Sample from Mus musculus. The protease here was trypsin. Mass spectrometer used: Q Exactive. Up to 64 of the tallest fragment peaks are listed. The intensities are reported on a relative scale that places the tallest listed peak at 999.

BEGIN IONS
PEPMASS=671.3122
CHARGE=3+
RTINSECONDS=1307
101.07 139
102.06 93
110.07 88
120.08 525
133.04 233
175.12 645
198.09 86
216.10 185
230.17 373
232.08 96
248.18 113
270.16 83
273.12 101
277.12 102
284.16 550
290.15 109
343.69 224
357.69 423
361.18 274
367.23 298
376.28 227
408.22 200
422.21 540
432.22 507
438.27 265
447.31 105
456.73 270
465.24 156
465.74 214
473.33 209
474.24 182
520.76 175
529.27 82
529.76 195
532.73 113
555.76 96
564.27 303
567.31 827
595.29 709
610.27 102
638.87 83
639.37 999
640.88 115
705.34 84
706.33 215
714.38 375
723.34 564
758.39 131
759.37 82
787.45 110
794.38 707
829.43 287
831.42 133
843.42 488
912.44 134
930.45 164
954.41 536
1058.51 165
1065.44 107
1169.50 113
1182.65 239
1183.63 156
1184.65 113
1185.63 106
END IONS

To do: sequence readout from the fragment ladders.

Charge 3+ and m/z 671.3122 put the neutral mass of the precursor at 2010.915 Da.

y ladder (C-terminus first), start = water + proton (19.018):
y1 175.12: +156.10 = R
y2 290.15: +115.03 = D
y3 361.18: +71.03 = A
y4 432.22: +71.04 = A
y5 595.29: +163.07 = Y
y6 723.34: +128.05 = Q
y7 794.38: +71.04 = A
y8 954.41: +160.03 = C(+57.02)
y10 1169.50: +215.09 = a gap that may be N + T, or Q + S (this step gives no order)
Remaining mass between the last y ion and MH+: 842.42 = unidentified residues

The b ladder begins at 1.007 (a proton) and is read from the N-terminus:
b1 367.23: +366.22 = H with the terminal +229.16
b2 438.27: +71.04 = A
b3 567.31: +129.04 = E
b4 714.38: +147.07 = F
b5 843.42: +129.04 = E
b6 930.45: +87.03 = S
b7 1058.51: +128.06 = Q

Match: (tmt)-HAEFESQC(cam)AQYAADR, calculated mass 2010.906 Da.

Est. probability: 0.99
Peak identities: 175.12 [y1], 290.15 [y2], 361.18 [y3], 432.22 [y4], 595.29 [y5], 723.34 [y6], 794.38 [y7], 954.41 [y8], 1169.50 [y10], 367.23 [b1], 438.27 [b2], 567.31 [b3], 284.16 [b3²⁺], 714.38 [b4], 357.69 [b4²⁺], 843.42 [b5], 422.21 [b5²⁺], 930.45 [b6], 1058.51 [b7], 529.76 [b7²⁺], 273.12 [y2-NH3], 705.34 [y6-H2O], 1065.44 [y9-NH3], 532.73 [y9-H2O²⁺], 912.44 [b6-H2O], 456.73 [b6-H2O²⁺], 520.76 [b7-H2O²⁺], 198.09 [int SQ-H2O], 216.10 [int SQ], 232.08 [int C(cam)A], 277.12 [int EF], 101.07 [Imm-Q], 102.06 [Imm-E], 110.07 [Imm-H], 120.08 [Imm-F], 133.04 [Imm-C(cam)], 230.17 [intact tag]